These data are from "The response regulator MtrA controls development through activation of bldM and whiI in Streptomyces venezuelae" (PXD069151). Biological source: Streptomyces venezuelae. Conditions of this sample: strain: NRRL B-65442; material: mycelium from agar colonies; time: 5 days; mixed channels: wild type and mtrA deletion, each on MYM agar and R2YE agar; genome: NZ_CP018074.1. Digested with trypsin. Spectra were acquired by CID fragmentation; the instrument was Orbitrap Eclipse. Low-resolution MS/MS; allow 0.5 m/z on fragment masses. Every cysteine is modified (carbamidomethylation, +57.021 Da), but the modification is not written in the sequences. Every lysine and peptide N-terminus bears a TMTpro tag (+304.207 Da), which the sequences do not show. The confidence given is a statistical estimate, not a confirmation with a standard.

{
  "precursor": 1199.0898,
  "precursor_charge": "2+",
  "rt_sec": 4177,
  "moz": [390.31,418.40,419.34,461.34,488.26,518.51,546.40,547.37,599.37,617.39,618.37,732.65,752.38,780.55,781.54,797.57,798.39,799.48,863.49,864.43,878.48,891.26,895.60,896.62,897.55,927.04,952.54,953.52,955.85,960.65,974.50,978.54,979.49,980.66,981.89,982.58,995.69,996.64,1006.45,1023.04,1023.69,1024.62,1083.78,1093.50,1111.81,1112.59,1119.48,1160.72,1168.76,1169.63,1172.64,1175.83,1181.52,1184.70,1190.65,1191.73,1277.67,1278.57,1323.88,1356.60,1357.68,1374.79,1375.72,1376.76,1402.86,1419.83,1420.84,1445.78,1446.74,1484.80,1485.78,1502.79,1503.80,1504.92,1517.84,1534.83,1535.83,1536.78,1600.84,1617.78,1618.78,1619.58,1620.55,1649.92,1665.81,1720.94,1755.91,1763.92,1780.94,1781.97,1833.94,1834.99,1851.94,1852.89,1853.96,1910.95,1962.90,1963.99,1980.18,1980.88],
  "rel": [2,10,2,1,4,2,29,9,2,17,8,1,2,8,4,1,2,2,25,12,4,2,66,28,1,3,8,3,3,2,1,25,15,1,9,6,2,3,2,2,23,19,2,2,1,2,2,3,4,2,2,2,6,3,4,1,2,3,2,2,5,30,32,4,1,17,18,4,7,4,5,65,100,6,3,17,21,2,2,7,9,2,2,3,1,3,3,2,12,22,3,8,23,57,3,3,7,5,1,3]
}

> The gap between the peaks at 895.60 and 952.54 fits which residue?
The match is glycine (G): gap 56.94, residue mass 57.02.

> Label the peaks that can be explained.
418.40 (b1), 419.34 (b1 isotope), 518.51 (a2), 546.40 (b2), 617.39 (y5), 618.37 (y5 isotope), 780.55 (b4), 781.54 (b4 isotope), 863.49 (y7), 864.43 (y7 isotope), 895.60 (b5), 896.62 (b5 isotope), 952.54 (b6), 953.52 (b6 isotope), 978.54 (y8), 979.49 (y8 isotope), 995.69 (a7), 1023.69 (b7), 1093.50 (y9), 1172.64 (y10-H2O), 1357.68 (y12-NH3), 1374.79 (y12), 1375.72 (y12 isotope), 1419.83 (b11), 1420.84 (b11 isotope), 1445.78 (y13), 1484.80 (y14-H2O), 1485.78 (y14-NH3), 1502.79 (y14), 1517.84 (b12-NH3), 1534.83 (b12), 1617.78 (y15), 1763.92 (b14-NH3), 1780.94 (b14), 1833.94 (y17-H2O), 1851.94 (y17), 1962.90 (y18-NH3), 1963.99 (y18-NH3 isotope)

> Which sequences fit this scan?
LQPHDGAPSPDDMDELLSR [very strong, 99%]

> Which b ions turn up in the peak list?
b1, b2, b4, b5, b6, b7, b11, b12 and b14.

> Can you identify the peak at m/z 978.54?
Peak at m/z 978.54, assigned y8: the last 8 residues (DMDELLSR), charge 1+.

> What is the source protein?
Crp/Fnr family transcriptional regulator (DEJ46_12835, A0A5P2ASQ0), residues 319 to 337.